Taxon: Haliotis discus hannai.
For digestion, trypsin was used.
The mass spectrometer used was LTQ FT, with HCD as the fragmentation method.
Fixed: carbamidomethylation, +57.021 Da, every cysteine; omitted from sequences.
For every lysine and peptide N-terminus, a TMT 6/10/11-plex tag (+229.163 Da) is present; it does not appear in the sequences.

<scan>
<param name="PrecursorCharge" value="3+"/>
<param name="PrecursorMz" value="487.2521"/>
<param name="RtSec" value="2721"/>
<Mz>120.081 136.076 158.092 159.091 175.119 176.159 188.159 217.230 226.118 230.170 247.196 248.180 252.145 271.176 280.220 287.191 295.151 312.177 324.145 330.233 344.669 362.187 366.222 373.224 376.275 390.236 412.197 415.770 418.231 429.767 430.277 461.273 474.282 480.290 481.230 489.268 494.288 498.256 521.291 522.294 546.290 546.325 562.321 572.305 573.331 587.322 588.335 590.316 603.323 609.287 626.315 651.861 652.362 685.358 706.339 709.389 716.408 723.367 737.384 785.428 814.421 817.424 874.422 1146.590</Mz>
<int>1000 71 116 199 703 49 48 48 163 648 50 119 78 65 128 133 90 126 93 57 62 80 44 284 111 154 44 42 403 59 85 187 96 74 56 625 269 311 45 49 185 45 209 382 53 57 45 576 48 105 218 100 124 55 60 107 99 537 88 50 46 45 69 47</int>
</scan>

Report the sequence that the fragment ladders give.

A precursor at m/z 487.2521 with charge 3+ means a neutral mass of 1458.734 Da.

Take water plus a proton (19.018) as the start and read the y series from the C-terminus:
y1 175.119: +156.101 = R
y2 312.177: +137.058 = H
y3 498.256: +186.079 = W
y4 626.315: +128.059 = Q
y5 723.367: +97.052 = P
How far from the last y ion to MH+? 736.37 = a gap that this step does not resolve

b series, N-terminal residue first, counted from a proton (1.007):
b1 287.191: +286.184 = G with the terminal +229.16
b2 418.231: +131.040 = M
b3 489.268: +71.037 = A
b4 590.316: +101.048 = T
b5 737.384: +147.068 = F

The match is the peptide GMATFPQWHR. Its calculated mass is 1458.739 Da.

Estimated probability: 99%
Peak annotations:
- 175.119: y1
- 312.177: y2
- 498.256: y3
- 626.315: y4
- 723.367: y5
- 362.187: y5++
- 287.191: b1
- 418.231: b2
- 489.268: b3
- 590.316: b4
- 737.384: b5
- 158.092: y1-NH3
- 295.151: y2-NH3
- 481.230: y3-NH3
- 609.287: y4-NH3
- 706.339: y5-NH3
- 572.305: b4-H2O
- 390.236: a2
- 461.273: a3
- 562.321: a4
- 709.389: a5
- 226.118: int PQ
- 324.145: int WH
- 412.197: int PQW
- 120.081: imm F
- 159.091: imm W
- 230.170: whole tag